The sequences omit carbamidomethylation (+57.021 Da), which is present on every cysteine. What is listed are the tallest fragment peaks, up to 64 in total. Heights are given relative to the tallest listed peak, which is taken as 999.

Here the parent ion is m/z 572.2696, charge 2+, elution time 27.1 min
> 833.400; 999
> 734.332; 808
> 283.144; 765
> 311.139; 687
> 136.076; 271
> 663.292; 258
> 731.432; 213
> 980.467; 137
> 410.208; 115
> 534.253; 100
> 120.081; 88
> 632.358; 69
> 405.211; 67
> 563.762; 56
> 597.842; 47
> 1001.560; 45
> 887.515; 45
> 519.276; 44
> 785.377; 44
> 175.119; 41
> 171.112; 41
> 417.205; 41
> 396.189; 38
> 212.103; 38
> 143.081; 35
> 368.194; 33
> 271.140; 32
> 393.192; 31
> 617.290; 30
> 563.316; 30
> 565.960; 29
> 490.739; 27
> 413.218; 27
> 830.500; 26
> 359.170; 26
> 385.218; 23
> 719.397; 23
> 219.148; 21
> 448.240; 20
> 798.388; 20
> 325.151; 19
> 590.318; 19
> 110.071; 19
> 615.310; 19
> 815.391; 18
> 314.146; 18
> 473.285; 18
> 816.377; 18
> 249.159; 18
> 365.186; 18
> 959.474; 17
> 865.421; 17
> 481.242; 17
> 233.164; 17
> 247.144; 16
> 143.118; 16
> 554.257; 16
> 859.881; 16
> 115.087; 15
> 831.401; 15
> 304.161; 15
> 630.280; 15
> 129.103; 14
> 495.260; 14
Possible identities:
  YFVAEETER (confidence 99%)
Mods: none
Monoisotopic mass: 1142.5244 Da
Matched intensity: 78%
Observed mass: 1142.525 Da
Order taken from the database: none
Explained peaks: 175.119 is y1 | 304.161 is y2 | 405.211 is y3 | 534.253 is y4 | 663.292 is y5 | 734.332 is y6 | 833.400 is y7 | 417.205 is y7^2 | 980.467 is y8 | 490.739 is y8^2 | 311.139 is b2 | 410.208 is b3 | 481.242 is b4 | 815.391 is y7-18 | 816.377 is y7-17 | 283.144 is a2 | 563.762 is parent-17^2 | 143.118 is internal VA-28 | 171.112 is internal VA | 219.148 is internal FV-28 | 247.144 is internal FV | 120.081 is F immonium | 136.076 is Y immonium

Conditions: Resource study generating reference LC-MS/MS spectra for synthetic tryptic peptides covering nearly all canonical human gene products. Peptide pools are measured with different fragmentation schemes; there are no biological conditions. Sample conditions: run type: standard. Fragmented by HCD. These are synthetic peptides, not a digest.